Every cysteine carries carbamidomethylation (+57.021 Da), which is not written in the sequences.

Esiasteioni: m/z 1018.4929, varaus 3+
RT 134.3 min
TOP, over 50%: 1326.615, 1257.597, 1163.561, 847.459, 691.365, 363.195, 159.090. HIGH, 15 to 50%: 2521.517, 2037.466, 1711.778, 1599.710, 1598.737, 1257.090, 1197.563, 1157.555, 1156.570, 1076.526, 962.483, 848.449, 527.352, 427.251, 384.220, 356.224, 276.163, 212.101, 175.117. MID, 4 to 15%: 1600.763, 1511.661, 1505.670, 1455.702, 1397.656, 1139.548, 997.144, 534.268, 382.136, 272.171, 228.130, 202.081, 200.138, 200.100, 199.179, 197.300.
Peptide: GGVGLFSGGNPNVWISNAYSNDGVTNISTR (prob. 90%)
Modifications: none; Elemental formula: C132H201N39O45; Mass error: -2.3 ppm; Matched intensity: 68%; Cleavages seen: 13 of 29; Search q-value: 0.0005; Order not fixed by the main ion series: G1-L5, F6-V13, W14-I15, S16-N17, G23-V24, T25-I27
Matched peaks: 175.117 = y1+ +R, 276.163 = y2+ +T, 363.195 = y3+ +S, 691.365 = y6+ +TNI, 847.459 = y8+ +GV, 962.483 = y9+ +D, 1076.526 = y10+ +N, 1163.561 = y11+ +S, 1326.615 = y12+ +Y, 1397.656 = y13+ +A, 1598.737 = y15+ +SN, 384.220 = b5+, 1156.570 = b13+, 1455.702 = b15+ +WI, 1139.548 = b13-NH3+, 356.224 = a5+, 200.138 = internal NI-CO, 202.081 = internal SN, 212.101 = internal NP, 228.130 = internal NI, 159.090 = immonium W

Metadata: The enzyme used for digestion was trypsin. Instrument used: Q Exactive. Fragmentation used: HCD.